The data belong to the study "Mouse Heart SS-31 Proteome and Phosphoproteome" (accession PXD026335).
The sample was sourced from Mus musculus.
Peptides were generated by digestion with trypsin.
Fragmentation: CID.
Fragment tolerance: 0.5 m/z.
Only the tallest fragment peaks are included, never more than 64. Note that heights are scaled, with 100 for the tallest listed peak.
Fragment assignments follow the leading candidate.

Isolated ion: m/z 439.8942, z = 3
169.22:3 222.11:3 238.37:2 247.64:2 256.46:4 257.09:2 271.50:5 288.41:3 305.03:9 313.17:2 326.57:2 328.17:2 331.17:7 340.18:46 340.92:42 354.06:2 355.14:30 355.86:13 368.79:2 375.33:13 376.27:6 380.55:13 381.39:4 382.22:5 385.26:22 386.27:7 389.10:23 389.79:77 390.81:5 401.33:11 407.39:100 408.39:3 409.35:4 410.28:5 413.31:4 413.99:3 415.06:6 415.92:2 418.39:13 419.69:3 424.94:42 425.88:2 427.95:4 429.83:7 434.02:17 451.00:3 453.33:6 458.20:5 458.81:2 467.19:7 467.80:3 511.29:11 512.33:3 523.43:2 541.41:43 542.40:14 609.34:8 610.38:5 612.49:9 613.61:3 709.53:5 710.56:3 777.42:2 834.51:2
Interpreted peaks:
777.42: y6
389.10: y6 2+
340.92: y8 3+ +SR
541.41: b5
355.14: b6 2+ +S(+79.97)
340.18: y6-H3PO4 2+
380.55: y6-H2O 2+ or y6-NH3 2+
385.26: y3 or b4
418.39: b8-H3PO4 2+ or y7-H3PO4 2+
407.39: precursor-H3PO4 3+
434.02: precursor-H2O 3+
542.40: b5 iso1
Best hit: LPSSRS(+79.97)QPPLR (35%); something unlisted (65%)
Neutral mass: 1316.661 Da